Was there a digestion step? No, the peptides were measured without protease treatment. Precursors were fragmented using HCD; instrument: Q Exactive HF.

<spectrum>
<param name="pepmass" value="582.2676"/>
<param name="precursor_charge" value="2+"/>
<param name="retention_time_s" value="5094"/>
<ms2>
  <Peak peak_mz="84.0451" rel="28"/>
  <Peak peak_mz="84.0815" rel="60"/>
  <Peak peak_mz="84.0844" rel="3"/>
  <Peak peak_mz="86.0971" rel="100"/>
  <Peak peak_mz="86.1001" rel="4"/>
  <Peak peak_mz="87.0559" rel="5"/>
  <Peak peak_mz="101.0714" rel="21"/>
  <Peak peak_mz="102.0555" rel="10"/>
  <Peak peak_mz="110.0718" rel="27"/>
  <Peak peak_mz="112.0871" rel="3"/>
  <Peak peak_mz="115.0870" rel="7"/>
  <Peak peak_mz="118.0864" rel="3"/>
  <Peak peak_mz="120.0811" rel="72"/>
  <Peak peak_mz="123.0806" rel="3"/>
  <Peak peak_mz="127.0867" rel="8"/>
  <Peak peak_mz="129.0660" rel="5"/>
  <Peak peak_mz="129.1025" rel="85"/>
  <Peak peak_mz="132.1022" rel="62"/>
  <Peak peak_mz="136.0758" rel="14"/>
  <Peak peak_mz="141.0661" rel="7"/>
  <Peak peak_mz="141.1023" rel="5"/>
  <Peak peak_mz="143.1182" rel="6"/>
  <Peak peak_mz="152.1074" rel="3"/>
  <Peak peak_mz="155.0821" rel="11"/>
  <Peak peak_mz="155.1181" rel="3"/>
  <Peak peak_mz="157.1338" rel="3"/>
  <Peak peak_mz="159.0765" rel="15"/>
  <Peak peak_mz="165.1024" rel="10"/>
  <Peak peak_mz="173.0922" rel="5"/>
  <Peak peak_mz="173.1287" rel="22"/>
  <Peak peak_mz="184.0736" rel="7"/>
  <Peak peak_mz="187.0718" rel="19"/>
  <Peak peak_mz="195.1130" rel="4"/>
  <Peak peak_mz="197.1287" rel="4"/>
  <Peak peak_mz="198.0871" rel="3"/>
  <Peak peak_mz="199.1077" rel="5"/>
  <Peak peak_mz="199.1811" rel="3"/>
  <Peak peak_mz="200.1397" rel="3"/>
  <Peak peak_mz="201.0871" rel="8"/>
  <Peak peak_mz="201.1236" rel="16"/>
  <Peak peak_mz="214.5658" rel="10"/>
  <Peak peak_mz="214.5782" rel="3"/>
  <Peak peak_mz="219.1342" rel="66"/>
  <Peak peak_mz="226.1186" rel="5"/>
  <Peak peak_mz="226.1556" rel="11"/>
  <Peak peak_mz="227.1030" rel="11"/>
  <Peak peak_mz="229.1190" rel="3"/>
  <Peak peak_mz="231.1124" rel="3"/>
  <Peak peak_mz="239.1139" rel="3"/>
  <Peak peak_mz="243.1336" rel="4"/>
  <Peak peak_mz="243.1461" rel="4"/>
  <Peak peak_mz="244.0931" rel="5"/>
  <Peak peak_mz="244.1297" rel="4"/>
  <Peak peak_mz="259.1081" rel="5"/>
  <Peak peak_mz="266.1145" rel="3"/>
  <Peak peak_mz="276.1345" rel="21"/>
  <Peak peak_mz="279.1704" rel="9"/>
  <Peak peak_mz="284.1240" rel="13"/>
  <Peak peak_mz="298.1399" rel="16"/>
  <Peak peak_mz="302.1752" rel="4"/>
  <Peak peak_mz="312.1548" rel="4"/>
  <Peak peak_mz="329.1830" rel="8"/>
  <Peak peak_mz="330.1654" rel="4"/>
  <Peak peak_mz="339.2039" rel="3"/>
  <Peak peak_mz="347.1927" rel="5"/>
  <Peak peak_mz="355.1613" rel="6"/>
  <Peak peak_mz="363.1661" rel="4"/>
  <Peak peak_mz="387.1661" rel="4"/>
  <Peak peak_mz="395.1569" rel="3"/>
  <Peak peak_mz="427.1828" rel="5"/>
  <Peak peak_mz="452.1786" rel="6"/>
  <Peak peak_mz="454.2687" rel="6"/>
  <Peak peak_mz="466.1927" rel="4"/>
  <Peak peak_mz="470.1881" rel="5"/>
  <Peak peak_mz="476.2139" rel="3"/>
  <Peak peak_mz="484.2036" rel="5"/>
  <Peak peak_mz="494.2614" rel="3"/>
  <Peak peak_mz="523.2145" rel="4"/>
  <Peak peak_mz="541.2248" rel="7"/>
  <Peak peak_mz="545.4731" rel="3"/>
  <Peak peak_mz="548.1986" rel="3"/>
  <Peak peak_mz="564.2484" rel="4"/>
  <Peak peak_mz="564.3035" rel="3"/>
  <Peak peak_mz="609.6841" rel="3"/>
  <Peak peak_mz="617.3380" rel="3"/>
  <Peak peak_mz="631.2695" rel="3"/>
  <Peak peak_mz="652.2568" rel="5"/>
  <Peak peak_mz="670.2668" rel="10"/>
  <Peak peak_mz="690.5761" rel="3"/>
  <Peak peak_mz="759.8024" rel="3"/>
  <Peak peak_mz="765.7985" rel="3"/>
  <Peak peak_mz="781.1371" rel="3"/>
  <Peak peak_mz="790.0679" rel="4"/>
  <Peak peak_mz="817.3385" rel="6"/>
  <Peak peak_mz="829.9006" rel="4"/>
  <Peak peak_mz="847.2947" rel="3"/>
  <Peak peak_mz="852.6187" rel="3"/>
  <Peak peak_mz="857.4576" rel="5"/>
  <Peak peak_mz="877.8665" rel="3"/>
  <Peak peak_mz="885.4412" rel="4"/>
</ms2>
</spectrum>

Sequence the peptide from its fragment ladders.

The 2+ precursor ion, m/z 582.2676, has neutral mass 1162.521 Da.

y ions: C-terminus first, starting mass water plus a proton (19.018):
y1 132.1022: +113.0844 = L/I
y2 219.1342: +87.0320 = S
y3 347.1927: +128.0585 = Q
y4 494.2614: +147.0687 = F
From the last y ion to the whole peptide (MH+): 669.27 = a stretch of undetermined residues

Start at 1.007 (a proton) and follow the b series from the N-terminus:
b(n) 187.0718: +186.0645 = a mass that would fit W, or A + D, or E + G
b(n) 244.0931: +57.0213 = G
b(n) 470.1881: +226.0950 = a mass that would fit E + P
b(n) 541.2248: +71.0367 = A
b(n) 670.2668: +129.0420 = E
b(n) 817.3385: +147.0717 = F
From the last b ion to the whole peptide (MH+ - H2O): 328.18 = a stretch of undetermined residues

That gives [186.0645 Da]G[226.0950 Da]AEFQSL; these steps do not settle the rest. L is written for L/I.

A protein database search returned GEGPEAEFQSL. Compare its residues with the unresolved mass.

GE accounts for the 186.0645 gap (calc. 186.064).
PE accounts for the 226.0950 gap (calc. 226.095).
The peptide's calculated mass is 1162.514 Da.

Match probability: 0.99
Marked peaks: 86.0971 -> immonium L/I | 120.0811 -> immonium F | 219.1342 -> y2+ | 132.1022 -> y1+ | 84.0451 -> immonium E-H2O | 101.0714 -> immonium Q | 187.0718 -> b2+ | 201.1236 -> y2-H2O+ | 298.1399 -> internal PEA | 159.0765 -> a2+ | 284.1240 -> internal EGP | 670.2668 -> b7+ | 102.0555 -> immonium E | 329.1830 -> y3-H2O+ | 541.2248 -> b6+ | 452.1786 -> b5-H2O+ | 817.3385 -> b8+ | 355.1613 -> internal GPEA | 347.1927 -> y3+ | 244.0931 -> b3+ | 652.2568 -> b7-H2O+ | 470.1881 -> b5+ | 427.1828 -> internal PEAE | 363.1661 -> internal FQS | 330.1654 -> y3-NH3+ | 523.2145 -> b6-H2O+ | 476.2139 -> internal AEFQ | 266.1145 -> internal EGP-H2O | 494.2614 -> y4+